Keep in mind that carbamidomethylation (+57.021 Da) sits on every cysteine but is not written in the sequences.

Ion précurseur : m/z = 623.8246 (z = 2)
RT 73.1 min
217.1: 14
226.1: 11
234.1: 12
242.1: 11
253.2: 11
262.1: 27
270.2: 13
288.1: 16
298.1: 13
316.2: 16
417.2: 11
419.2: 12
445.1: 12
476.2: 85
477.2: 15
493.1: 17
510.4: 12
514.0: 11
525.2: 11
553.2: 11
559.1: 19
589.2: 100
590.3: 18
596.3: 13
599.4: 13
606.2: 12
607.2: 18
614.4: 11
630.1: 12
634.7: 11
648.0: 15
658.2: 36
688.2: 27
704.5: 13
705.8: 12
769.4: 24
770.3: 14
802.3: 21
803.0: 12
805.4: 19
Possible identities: {"[Gln->pyro-Glu]-QWFNVIGMLR": "99%"}
Modified residues: cyclisation to pyroglutamate on the N-terminus
Formula: C59H87N15O13S
Share of listed intensity explained: 52%
Cleavages seen: 7 of 9
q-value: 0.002
From protein: Nucleoside triphosphate/diphosphate phosphatase (ygaC, Q796Z1)
Taxon: Bacillus subtilis
Observed mass: 1245.635 Da
Order not fixed by the main ion series: Q1-W2, L9-R10
Fragment assignments:
589.2  y5
476.2  y4
658.2  b5
688.2  y6
802.3  y7
559.1  b4
590.3  y5 iso1
288.1  y2
477.2  y4 iso1
270.2  a2 or y2-H2O
298.1  b2
445.1  b3
419.2  y3
417.2  a3

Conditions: The analysed material came from Bacillus subtilis subsp. subtilis NCIB 3610 = ATCC 6051 = DSM 10. Sample conditions: strain: NCIB 3610; material: pellicle biofilm cells; time: 32 h. Protease used: trypsin. Ions fragmented via HCD. Fragment masses are of low resolution, good to about 0.5 m/z.